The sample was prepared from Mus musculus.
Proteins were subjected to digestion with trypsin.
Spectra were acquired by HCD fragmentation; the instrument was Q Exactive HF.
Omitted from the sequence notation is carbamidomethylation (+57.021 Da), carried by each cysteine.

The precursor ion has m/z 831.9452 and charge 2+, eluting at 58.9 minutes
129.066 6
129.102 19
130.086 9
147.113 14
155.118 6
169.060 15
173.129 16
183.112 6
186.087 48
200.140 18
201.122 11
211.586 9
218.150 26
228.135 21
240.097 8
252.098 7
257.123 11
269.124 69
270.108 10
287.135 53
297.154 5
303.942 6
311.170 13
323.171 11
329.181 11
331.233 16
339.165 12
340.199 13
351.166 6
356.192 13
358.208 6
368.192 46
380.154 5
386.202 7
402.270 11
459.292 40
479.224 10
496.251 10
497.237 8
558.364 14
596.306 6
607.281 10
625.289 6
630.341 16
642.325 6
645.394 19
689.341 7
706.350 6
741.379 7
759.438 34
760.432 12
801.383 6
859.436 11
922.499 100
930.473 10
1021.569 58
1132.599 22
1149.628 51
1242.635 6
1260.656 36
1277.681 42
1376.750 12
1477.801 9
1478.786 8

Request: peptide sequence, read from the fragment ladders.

Given a precursor m/z of 831.9452 and a charge of 2+, the neutral mass equals 1661.876 Da.

The y series is read from the C-terminus and starts from water plus a proton (19.018):
y1 147.113: +128.095 = K
y2 218.150: +71.037 = A
y3 331.233: +113.083 = L/I
y4 402.270: +71.037 = A
y5 459.292: +57.022 = G
y6 558.364: +99.072 = V
y7 645.394: +87.030 = S
y8 759.438: +114.044 = N
y9 922.499: +163.061 = Y
y10 1021.569: +99.070 = V
y11 1149.628: +128.059 = Q
y12 1277.681: +128.053 = Q
y13 1376.750: +99.069 = V
y14 1477.801: +101.051 = T
Remaining mass between the last y ion and MH+: 185.08 = perhaps A + N, or G + Q (order unknown)

We read the b series from the N-terminus, starting from a proton (1.007):
b2 186.087: +185.080 = perhaps A + N, or G + Q (order unknown)
b3 287.135: +101.048 = T
b4 386.202: +99.067 = V
b6 642.325: +256.123 = possibly Q + Q
b7 741.379: +99.054 = V

Sequence with mass gaps: [185.080]TVQQVYNSVGALAK. I and L are not distinguished.

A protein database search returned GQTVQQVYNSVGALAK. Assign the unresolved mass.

185.080 Da is GQ, whose residues add up to 185.080.
The whole peptide comes to 1661.874 Da, against 1661.876 measured.

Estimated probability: 99%
Fragment annotation: y_1+ = 147.113, y_2+ = 218.150, y_3+ = 331.233, y_4+ = 402.270, y_5+ = 459.292, y_6+ = 558.364, y_7+ = 645.394, y_8+ = 759.438, y_9+ = 922.499, y_10+ = 1021.569, y_11+ = 1149.628, y_12+ = 1277.681, y_13+ = 1376.750, y_14+ = 1477.801, b_2+ = 186.087, b_3+ = 287.135, b_4+ = 386.202, b_6+ = 642.325, b_7+ = 741.379, y_1-H2O+ = 129.102, y_1-NH3+ = 130.086, y_2-H2O+ = 200.140, y_2-NH3+ = 201.122, y_11-NH3+ = 1132.599, y_12-NH3+ = 1260.656, y_12-H2O++ = 630.341, b_2-NH3+ = 169.060, b_3-H2O+ = 269.124, b_3-NH3+ = 270.108, b_4-H2O+ = 368.192, b_5-H2O+ = 496.251, b_5-NH3+ = 497.237, b_6-NH3+ = 625.289, a_4+ = 358.208, internal-GA = 129.066, internal-VQ = 228.135, internal-QQ = 257.123, internal-QTV-H2O = 311.170, internal-QTV = 329.181, internal-VQQ = 356.192